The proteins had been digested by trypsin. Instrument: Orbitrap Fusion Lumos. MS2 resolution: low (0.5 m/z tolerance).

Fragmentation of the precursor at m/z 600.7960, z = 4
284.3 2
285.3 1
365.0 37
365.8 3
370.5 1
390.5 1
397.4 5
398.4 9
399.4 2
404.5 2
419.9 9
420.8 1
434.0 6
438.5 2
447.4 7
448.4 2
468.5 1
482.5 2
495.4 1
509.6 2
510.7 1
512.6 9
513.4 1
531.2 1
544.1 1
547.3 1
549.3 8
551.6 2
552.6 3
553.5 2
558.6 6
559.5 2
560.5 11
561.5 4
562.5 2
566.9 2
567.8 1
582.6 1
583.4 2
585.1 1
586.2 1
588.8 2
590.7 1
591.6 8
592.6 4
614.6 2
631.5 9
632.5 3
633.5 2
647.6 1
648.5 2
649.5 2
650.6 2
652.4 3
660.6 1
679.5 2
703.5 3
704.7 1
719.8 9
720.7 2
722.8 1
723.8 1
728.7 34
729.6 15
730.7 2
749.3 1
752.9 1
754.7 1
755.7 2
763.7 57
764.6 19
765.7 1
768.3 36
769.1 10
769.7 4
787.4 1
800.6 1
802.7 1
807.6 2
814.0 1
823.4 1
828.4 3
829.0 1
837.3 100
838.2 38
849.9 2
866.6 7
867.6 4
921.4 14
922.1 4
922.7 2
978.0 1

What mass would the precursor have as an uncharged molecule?
From (m/z − 1.00728) × 4 we get 2399.155 Da.

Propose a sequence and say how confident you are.
TDKDGWYPPGHGDVFPALVNSK (confidence 99%)

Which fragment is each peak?
837.3 = b15++; 763.7 = b14++; 365.0 = y7++; 768.3 = y15++; 728.7 = y7; 729.6 = y7 13C; 921.4 = b17++; 560.5 = y5; 512.6 = y15+++; 631.5 = y6; 719.8 = y14++; 866.6 = b7; 447.4 = y4; 434.0 = b7++; 561.5 = y5 13C; 867.6 = b7 13C; 632.5 = y6 13C; 703.5 = b6; 438.5 = y8++; 448.4 = y4 13C; 704.7 = b6 13C

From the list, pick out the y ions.
y4, y5, y6, y7, y8, y14 and y15.

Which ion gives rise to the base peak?
At m/z 837.3 the ion is b15++, which denotes the first 15 residues (TDKDGWYPPGHGDVF), charge 2+.

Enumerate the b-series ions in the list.
b6, b7, b14, b15 and b17.